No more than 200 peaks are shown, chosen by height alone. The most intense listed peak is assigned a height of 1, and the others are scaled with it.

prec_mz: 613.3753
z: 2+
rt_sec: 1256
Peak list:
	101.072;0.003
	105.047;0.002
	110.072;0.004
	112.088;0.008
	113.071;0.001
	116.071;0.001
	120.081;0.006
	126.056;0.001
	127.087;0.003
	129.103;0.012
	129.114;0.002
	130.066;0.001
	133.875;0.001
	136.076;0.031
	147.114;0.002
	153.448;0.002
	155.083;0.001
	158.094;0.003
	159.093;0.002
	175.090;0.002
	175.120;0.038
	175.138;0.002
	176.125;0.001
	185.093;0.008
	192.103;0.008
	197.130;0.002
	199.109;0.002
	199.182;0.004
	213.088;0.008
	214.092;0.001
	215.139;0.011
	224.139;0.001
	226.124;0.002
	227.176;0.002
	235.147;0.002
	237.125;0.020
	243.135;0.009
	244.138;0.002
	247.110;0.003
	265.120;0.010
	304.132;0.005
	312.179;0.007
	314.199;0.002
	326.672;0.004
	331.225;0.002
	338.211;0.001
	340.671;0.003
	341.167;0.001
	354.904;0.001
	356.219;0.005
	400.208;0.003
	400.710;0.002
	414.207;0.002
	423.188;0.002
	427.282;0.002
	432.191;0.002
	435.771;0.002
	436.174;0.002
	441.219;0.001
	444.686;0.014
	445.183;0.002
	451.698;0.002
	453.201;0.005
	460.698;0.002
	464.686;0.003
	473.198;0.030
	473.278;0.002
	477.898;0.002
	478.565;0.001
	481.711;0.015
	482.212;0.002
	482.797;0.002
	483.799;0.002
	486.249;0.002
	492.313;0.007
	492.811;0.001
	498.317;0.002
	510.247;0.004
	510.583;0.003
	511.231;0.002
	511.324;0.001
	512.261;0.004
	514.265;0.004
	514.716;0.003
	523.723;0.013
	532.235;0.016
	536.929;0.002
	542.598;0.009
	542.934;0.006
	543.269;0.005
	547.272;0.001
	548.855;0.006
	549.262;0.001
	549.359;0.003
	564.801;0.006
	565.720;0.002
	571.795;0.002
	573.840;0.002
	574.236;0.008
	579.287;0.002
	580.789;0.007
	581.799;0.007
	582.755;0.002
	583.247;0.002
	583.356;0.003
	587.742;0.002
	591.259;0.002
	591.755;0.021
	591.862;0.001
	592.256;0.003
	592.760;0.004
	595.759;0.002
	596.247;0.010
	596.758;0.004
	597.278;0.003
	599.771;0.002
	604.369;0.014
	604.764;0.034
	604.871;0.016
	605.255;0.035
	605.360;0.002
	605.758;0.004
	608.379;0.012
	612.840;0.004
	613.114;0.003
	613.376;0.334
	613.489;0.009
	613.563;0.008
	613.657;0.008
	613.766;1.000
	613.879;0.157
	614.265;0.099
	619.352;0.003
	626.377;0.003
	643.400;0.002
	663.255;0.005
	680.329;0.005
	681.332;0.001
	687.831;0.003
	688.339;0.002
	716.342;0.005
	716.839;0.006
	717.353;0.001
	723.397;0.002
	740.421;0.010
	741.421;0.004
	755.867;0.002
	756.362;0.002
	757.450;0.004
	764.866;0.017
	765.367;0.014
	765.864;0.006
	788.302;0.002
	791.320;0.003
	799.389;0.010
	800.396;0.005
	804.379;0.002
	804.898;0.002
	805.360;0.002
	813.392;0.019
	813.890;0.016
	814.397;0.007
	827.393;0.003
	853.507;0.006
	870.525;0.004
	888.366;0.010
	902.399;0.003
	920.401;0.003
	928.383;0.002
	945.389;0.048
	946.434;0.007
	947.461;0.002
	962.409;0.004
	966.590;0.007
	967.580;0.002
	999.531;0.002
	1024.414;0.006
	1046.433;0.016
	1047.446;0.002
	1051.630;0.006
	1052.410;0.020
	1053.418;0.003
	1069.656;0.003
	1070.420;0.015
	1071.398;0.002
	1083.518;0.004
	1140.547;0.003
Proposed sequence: EILLNQAIRR
Confidence: near certain
PTMs: none
Chemical formula: C53H96N18O15
Share of listed intensity explained: 20%
Cleavage: one end was not made by the enzyme
Residues whose order the peaks leave open: Q6-I8
Interpreted peaks:
imm Q	101.072
imm R-NH3	112.088
imm R	129.114
y_1-NH3	158.094
y_1	175.120
y_1 isotope	176.125
a_2	215.139
b_2	243.135
b_2 isotope	244.138
y_2-NH3	314.199
y_2	331.225
b_3-H2O	338.211
b_3	356.219
y_3-NH3	427.282
y_7(2+)	435.771
y_8(2+)	492.313
y_8(2+) isotope	492.811
y_4-NH3	498.317
y_9(2+)	548.855
y_9(2+) isotope	549.359
b_5	583.356
p-H2O(2+)	604.369
p-NH3(2+)	604.871
p(2+)	613.376
y_5-NH3	626.377
y_5	643.400
y_6-NH3	740.421
y_6-NH3 isotope	741.421
y_6	757.450
y_7-NH3	853.507
y_7	870.525
y_8-NH3	966.590
b_9	1051.630

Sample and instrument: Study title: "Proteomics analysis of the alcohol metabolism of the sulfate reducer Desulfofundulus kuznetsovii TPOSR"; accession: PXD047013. Sample origin: Desulfofundulus sp. TPOSR. Experimental condition: strain: TPOSR (DSM 110707); genome: GCF_011393055.1; material: cells; treatment: lactate (20 mM) as electron donor; time: mid-exponential phase. Proteins were subjected to digestion with trypsin. Spectra were recorded on Orbitrap Exploris 480 using HCD fragmentation.